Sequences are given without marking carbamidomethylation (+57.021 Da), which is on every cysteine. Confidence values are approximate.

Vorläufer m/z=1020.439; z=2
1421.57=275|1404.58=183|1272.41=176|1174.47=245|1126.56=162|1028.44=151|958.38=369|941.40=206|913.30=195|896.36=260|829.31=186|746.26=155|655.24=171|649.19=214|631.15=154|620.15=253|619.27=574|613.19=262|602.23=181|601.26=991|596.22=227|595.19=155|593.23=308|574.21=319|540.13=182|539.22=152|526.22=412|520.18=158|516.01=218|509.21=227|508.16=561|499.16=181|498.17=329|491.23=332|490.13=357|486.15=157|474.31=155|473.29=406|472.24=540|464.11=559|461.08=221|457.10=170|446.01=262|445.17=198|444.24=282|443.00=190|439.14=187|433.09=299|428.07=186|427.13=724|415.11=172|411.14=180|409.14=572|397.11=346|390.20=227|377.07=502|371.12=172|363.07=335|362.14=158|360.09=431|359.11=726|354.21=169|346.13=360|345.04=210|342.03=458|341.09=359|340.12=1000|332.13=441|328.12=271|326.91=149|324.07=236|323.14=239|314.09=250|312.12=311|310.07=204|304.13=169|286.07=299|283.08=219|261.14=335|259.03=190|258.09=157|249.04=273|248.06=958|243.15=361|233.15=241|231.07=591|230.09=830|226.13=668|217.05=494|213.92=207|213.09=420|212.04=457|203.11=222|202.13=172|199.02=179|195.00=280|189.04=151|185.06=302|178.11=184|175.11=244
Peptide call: QTFLEPQNSVSSEETDDN 99%
Elemental formula: C83H126N22O38
Matched intensity: 30%
Precursor neutral mass: 2038.863 Da
Fragment annotation: 202.13 -> a2 | 212.04 -> b2-18 | 230.09 -> b2 | 248.06 -> y2 | 345.04 -> y3-18 | 359.11 -> b3-18 | 363.07 -> y3 | 377.07 -> b3 | 464.11 -> y4 | 472.24 -> b4-18 | 490.13 -> b4 | 593.23 -> y5 | 601.26 -> b5-18 | 619.27 -> b5 | 620.15 -> b5+i | 896.36 -> y8 | 941.40 -> b8-17 | 958.38 -> b8 | 1028.44 -> b9-17 | 1126.56 -> b10-18 | 1421.57 -> y13

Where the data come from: enzyme=trypsin. Fragmentation by HCD. Low-resolution MS/MS; allow 0.5 m/z on fragment masses.